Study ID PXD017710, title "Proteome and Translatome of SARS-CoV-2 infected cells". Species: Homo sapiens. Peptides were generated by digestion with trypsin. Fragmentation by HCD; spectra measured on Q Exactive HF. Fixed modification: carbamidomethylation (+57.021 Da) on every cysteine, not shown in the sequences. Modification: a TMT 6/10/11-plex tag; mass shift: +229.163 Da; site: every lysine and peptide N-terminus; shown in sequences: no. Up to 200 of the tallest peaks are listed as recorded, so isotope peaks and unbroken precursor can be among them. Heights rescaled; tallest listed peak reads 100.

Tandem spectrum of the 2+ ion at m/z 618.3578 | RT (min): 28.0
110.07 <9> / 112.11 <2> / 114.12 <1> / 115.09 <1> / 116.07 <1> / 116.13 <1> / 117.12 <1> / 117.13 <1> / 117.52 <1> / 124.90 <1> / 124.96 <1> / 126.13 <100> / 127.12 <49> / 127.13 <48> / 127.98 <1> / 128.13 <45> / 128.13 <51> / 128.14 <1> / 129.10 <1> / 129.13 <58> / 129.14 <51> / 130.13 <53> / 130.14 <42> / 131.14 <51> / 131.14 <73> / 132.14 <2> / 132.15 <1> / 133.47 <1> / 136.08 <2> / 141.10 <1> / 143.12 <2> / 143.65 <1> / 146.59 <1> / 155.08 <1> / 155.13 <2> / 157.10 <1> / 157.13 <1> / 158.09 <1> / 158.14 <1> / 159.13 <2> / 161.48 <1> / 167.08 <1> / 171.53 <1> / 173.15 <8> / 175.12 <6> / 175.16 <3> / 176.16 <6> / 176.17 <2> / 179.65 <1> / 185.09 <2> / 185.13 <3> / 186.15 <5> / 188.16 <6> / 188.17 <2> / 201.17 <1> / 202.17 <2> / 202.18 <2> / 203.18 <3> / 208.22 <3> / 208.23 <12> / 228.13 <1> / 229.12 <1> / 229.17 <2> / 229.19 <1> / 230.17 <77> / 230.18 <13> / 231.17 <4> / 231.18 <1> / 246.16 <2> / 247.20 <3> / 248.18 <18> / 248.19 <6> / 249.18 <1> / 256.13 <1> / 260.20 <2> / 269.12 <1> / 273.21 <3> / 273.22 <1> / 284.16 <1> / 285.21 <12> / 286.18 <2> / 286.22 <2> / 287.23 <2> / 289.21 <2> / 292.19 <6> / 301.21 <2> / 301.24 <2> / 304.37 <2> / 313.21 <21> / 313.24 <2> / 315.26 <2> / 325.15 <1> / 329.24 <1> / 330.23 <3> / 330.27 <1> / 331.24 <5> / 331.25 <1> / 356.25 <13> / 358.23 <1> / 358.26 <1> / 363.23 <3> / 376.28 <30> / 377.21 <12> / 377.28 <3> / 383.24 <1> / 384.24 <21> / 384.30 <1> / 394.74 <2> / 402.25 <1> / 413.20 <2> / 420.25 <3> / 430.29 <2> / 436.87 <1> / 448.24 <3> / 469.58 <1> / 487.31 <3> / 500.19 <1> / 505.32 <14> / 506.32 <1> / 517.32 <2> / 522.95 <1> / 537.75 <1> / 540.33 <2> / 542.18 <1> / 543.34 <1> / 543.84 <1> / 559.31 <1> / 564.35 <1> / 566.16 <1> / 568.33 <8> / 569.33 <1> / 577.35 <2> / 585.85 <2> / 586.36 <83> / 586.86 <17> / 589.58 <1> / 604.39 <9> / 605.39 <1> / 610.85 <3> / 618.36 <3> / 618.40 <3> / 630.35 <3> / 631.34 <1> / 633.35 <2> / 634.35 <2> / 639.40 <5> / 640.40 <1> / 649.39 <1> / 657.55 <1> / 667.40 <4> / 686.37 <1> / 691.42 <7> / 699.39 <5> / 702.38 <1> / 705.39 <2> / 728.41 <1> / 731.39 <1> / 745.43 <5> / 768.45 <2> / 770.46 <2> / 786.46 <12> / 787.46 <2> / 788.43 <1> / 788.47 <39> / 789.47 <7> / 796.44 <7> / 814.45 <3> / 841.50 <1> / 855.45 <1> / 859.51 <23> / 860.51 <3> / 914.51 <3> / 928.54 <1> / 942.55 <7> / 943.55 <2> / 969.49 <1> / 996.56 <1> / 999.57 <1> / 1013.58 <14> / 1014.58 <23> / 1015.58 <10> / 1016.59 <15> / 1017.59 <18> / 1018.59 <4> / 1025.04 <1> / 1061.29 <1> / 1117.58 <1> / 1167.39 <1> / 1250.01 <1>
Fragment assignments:
y1+ +K: 376.28
y2+ +E: 505.32
y3+ +V: 604.39
y4+ +S: 691.42
y5+ +P: 788.47
y5++: 394.74
y6+ +A: 859.51
b1+ +M[Oxidation]: 377.21
b2+ +A: 448.24
b5+ +PSV: 731.39
y1-H2O+: 358.26
y2-H2O+: 487.31
y5-H2O+: 770.46
y6-H2O+: 841.50
b2-CH4SO+: 384.24
b4-CH4SO+: 568.33
b5-CH4SO+: 667.40
b6-CH4SO+: 796.44
a2+: 420.25
precursor-CH4SO++: 586.36
precursor++: 618.36
internal APS: 256.13
internal PSV: 284.16
internal PSVE: 413.20
whole tag: 230.17
tag reporter: 126.13
tag reporter: 127.12
tag reporter: 127.13
tag reporter: 128.13
tag reporter: 128.13
tag reporter: 128.14
tag reporter: 129.13
tag reporter: 129.14
tag reporter: 130.13
tag reporter: 130.14
tag reporter: 131.14
tag reporter: 131.14
tag reporter M+1: 132.14
tag reporter M+1: 132.15
whole tag M+1: 231.17
y1+ M+1: 377.28
y2+ M+1: 506.32
b4-CH4SO+ M+1: 569.33
precursor-CH4SO++ M+1: 586.86
y3+ M+1: 605.39
y5+ M+1: 789.47
y6+ M+1: 860.51
Suggested sequence: M[Oxidation]APSVEK
Conf.: 0.99
Next best: none
PTMs: oxidation on M1 | Chemical formula: C48[13C]8H96N10[15N]2O16S | Monoisotopic mass: 1234.6997 Da | Precursor mass error: +1.1 ppm | Share of listed intensity explained: 70% | Bonds covered: 6 of 6 | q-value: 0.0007 | From protein: Cytoplasmic dynein 1 heavy chain 1 (DYNC1H1, Q14204) | Protein positions: 178-184 | Neutral mass: 1234.701 Da